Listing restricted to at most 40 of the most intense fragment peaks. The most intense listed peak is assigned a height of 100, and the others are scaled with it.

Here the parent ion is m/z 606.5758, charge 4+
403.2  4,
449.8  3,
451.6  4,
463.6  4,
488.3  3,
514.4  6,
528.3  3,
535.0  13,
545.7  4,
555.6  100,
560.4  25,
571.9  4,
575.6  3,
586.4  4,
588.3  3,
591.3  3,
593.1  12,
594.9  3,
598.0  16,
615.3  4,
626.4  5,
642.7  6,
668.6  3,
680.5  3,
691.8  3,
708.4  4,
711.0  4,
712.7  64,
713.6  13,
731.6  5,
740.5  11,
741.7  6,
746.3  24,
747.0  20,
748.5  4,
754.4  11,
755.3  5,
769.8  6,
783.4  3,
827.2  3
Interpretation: unassigned
Precursor neutral mass: 2422.274 Da

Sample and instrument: Organism of origin: Homo sapiens. Experimental condition: material: purified ZDHHC13 protein gel band. The instrument used was Orbitrap Fusion. MS2 resolution: low (0.5 m/z tolerance).